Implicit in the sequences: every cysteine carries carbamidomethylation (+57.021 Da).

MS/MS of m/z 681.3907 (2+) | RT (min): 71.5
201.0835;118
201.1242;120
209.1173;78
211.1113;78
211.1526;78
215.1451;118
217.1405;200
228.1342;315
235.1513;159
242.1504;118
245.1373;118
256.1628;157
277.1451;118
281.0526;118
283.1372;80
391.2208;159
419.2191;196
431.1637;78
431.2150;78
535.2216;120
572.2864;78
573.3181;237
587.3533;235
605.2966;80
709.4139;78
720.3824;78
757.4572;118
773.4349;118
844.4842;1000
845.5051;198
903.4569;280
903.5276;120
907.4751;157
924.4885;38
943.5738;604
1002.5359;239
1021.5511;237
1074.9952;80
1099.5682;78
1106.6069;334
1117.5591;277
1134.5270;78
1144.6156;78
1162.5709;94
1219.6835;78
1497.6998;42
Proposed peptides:
1. AALYVSAVEVLAR (very high)
Modified residues: none; Error: -3.4 ppm; Explained intensity: 36%; Stretches of unproven order: A7-V8, E9-R13
Annotation: 844.4842 = y8+ | 943.5738 = y9+ | 1106.6069 = y10+ | 587.3533 = y5+ | 419.2191 = b4+ | 256.1628 = b3+ | 757.4572 = y7+ | 1219.6835 = y11+

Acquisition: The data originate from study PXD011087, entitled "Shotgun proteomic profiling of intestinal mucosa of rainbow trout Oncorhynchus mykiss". Sample from Oncorhynchus mykiss. Recorded for this sample: material: posterior intestinal mucosa; treatment: mock exposure (sterile tryptic soya broth); time: 3 days post exposure; extract: FASP tryptic digest. The proteins were cleaved with trypsin. The data come from TripleTOF 5600.